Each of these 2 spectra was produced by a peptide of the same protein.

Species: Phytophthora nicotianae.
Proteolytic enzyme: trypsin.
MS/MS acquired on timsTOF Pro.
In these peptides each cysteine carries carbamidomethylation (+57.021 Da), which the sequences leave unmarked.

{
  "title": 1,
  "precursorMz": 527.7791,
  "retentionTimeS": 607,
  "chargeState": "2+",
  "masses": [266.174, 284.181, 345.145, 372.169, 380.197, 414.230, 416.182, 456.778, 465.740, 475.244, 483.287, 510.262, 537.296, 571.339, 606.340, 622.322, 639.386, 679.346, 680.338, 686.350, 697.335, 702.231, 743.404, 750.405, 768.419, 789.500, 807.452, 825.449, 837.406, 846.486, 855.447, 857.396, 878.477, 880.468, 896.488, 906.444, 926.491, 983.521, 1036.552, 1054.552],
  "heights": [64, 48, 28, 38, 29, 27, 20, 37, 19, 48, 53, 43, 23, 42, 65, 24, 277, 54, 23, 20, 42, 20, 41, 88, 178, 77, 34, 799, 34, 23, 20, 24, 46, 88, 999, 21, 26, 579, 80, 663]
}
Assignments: 639.386 = y5+ | 825.449 = y7+ | 896.488 = y8+ | 983.521 = y9+ | 416.182 = b5+ | 878.477 = y8-H2O+ | 1054.552 = parent+ | 345.145 = internal-SAGE | 380.197 = internal-LEH
Top hit: ASAGELLEHK (confidence 0.99)

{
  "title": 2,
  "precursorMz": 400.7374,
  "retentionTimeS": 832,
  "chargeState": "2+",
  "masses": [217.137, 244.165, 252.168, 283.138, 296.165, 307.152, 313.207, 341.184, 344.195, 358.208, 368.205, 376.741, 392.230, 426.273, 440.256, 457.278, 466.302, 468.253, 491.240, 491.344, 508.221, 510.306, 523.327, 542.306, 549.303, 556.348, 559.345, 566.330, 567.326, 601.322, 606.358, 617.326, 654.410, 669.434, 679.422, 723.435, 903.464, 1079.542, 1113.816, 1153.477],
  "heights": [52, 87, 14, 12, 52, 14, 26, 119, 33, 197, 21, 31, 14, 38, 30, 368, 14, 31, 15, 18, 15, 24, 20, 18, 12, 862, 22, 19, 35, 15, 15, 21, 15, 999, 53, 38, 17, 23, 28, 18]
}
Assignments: 244.165 = y2+ | 358.208 = y3+ | 457.278 = y4+ | 556.348 = y5+ | 669.434 = y6+ | 344.195 = b3+ | 341.184 = y3-NH3+ | 440.256 = y4-NH3+ | 217.137 = a2+ | 392.230 = parent-NH3++ | 426.273 = internal-LVVN
Top hit: MLVVNPK (confidence 0.99)

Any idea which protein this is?
non-specific serine/threonine protein kinase (AM587_10005270, W2GJQ0).

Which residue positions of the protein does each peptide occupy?
MLVVNPK (291-297), ASAGELLEHK (300-309).

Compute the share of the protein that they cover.
Of the 370 residues in the protein, the peptides cover 17, or 5%.